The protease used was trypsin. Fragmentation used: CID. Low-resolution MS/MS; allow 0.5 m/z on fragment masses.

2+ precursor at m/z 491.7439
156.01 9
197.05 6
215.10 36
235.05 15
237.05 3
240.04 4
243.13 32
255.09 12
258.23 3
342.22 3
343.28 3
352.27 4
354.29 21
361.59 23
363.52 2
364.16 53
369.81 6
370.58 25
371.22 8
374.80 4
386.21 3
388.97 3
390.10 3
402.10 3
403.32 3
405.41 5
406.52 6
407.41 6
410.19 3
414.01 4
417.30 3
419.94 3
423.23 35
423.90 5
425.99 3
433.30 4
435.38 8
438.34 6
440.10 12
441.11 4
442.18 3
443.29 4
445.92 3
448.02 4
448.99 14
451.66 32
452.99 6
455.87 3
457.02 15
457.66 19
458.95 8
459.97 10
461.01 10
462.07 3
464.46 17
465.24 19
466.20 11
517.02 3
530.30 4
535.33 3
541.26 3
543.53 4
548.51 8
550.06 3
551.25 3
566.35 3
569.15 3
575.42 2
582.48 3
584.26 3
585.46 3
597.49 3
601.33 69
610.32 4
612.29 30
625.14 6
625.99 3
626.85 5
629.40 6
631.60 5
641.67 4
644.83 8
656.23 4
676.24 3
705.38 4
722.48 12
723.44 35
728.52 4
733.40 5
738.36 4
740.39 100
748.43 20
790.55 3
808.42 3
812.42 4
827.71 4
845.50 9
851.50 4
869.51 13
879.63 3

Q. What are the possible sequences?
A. LEQEEVVH
Confidence: firm, 98%

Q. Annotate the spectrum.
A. 740.39 [y6] | 215.10 [a2] | 243.13 [b2] | 612.29 [y5] | 354.29 [y3] | 465.24 [y4-H2O] | 869.51 [y7] | 255.09 [y2] | 156.01 [y1] | 435.38 [y7²⁺] | 371.22 [b3] | 343.28 [a3]

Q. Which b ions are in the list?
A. b2 and b3.

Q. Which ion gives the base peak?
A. The peak at m/z 740.39 is assigned to y6, which represents the last 6 residues (QEEVVH), charge 1+.